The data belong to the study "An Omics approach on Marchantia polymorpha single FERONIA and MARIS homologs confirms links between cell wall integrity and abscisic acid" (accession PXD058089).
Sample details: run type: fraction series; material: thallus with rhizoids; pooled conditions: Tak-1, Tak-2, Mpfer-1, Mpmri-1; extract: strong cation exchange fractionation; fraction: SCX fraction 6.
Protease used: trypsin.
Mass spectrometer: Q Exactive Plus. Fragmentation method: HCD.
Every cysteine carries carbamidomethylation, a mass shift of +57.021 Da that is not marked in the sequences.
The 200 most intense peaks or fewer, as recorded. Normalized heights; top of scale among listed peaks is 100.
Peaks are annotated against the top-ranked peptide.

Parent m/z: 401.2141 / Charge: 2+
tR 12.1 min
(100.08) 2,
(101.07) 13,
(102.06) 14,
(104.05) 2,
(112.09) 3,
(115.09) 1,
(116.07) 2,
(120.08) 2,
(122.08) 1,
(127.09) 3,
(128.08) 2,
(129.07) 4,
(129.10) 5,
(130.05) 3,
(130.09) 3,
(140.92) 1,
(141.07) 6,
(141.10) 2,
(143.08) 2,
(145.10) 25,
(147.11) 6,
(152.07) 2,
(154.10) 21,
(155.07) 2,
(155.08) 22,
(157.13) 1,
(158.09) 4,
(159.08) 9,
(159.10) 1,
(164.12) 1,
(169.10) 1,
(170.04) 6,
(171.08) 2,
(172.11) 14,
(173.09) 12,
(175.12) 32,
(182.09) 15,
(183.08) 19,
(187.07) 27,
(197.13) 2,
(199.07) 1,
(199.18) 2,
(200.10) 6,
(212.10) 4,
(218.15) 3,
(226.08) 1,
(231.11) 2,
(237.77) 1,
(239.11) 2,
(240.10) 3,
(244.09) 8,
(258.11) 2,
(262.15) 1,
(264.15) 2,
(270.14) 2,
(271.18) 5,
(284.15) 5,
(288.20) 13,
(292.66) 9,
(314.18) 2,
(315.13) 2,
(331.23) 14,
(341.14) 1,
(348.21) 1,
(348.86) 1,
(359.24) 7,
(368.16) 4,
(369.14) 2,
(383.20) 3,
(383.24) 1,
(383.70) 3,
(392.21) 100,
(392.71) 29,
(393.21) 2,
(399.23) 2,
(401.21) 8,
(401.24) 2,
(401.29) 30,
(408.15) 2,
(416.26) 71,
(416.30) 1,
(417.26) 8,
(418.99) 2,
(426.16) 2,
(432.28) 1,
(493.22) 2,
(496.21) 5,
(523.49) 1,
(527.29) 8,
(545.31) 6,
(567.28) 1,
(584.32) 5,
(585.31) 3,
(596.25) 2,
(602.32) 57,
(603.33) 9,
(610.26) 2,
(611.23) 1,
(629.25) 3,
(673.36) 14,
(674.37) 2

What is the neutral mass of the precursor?
That works out to 800.414 Da: (m/z − 1.00728) × 2.

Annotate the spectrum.
392.21 [precursor-H2O++] | 416.26 [y4] | 602.32 [y6] | 175.12 [y1] | 392.71 [precursor-H2O++ iso1] | 187.07 [int. GE] | 183.08 [b2-NH3] | 182.09 [b2-H2O] | 172.11 [a2] | 102.06 [imm. E] | 673.36 [y7] | 288.20 [y2] | 101.07 [a1] | 159.08 [int. GE-CO] | 603.33 [y6 iso1] | 292.66 [y6-H2O++] | 417.26 [y4 iso1] | 244.09 [int. GEG] | 527.29 [y5-H2O] | 359.24 [y3] | 545.31 [y5] | 200.10 [b2] | 584.32 [y6-H2O] | 271.18 [y2-NH3] | 496.21 [b6-H2O] | 368.16 [b4-H2O] | 129.07 [int. AG] | 158.09 [y1-NH3] | 112.09 [imm. R-NH3] | 240.10 [b3-NH3] | 426.16 [b5-NH3] | 674.37 [y7 iso1] | 399.23 [y4-NH3] | 369.14 [b4-NH3] | 258.11 [int. AGE] | 315.13 [int. AGEG] | 264.15 [y5-H2O++] | 239.11 [b3-H2O] | 226.08 [int. GEG-H2O]

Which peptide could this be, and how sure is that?
1. QAGEGALR 99%

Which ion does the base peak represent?
Identity of m/z 392.21: precursor-H2O++ - the whole peptide after loss of water.